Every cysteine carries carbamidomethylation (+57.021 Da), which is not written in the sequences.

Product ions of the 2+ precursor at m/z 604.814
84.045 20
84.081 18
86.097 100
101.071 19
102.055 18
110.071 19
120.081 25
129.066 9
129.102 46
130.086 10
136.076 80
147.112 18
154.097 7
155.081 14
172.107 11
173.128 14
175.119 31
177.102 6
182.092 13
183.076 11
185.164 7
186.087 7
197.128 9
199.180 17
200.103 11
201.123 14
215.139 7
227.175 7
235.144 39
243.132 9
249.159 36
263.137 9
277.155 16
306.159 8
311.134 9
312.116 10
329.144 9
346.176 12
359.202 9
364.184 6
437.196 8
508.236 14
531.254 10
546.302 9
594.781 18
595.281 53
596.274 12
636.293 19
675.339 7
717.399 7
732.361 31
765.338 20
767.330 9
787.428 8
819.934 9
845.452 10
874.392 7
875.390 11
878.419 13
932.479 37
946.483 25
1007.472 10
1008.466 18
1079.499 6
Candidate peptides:
- LYSIGESVQGR	99%
Calculated monoisotopic mass: 1207.6197 Da | Matched intensity: 39% | Cleavages seen: 6 of 10 | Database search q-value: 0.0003 | Source protein: Peptidase M14 domain-containing protein (A0A7M7QXF9) | Organism: Nasonia vitripennis | Neutral mass: 1207.613 Da | Order taken from the database: L1-Y2, S7-G10
Peak annotations:
84.045 20 imm E-H2O
84.081 18 unknown
86.097 100 imm L/I
101.071 19 imm Q
102.055 18 imm E
110.071 19 unknown
120.081 25 unknown
129.066 9 unknown
129.102 46 unknown
130.086 10 unknown
136.076 80 imm Y
147.112 18 unknown
154.097 7 unknown
155.081 14 unknown
172.107 11 unknown
173.128 14 unknown
175.119 31 y1
177.102 6 unknown
182.092 13 unknown
183.076 11 unknown
185.164 7 unknown
186.087 7 unknown
197.128 9 unknown
199.180 17 unknown
200.103 11 unknown
201.123 14 unknown
215.139 7 unknown
227.175 7 unknown
235.144 39 unknown
243.132 9 unknown
249.159 36 a2
263.137 9 unknown
277.155 16 b2
306.159 8 unknown
311.134 9 unknown
312.116 10 unknown
329.144 9 unknown
346.176 12 b3-H2O
359.202 9 unknown
364.184 6 b3
437.196 8 unknown
508.236 14 unknown
531.254 10 unknown
546.302 9 y5
594.781 18 unknown
595.281 53 unknown
596.274 12 unknown
636.293 19 unknown
675.339 7 y6
717.399 7 unknown
732.361 31 y7
765.338 20 unknown
767.330 9 unknown
787.428 8 unknown
819.934 9 unknown
845.452 10 y8
874.392 7 unknown
875.390 11 unknown
878.419 13 unknown
932.479 37 y9
946.483 25 unknown
1007.472 10 unknown
1008.466 18 unknown
1079.499 6 unknown
Probably mixed in: QAELEQAMMR (2+, m/z 603.78): b2 200.10, y2 306.16, b3 329.14, y3 437.20, y4 508.24, y5 636.29, y6 765.34, y7 878.42

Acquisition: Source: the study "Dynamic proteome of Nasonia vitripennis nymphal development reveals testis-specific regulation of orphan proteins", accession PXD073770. Origin (species): Nasonia vitripennis. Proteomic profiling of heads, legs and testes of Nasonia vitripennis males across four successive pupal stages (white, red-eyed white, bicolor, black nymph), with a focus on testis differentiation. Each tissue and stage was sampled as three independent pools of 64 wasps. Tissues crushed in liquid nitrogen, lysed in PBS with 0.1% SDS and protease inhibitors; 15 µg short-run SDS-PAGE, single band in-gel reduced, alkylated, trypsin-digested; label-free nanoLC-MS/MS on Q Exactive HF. Proteins were proteolysed with trypsin. The measurements were made on Q Exactive HF.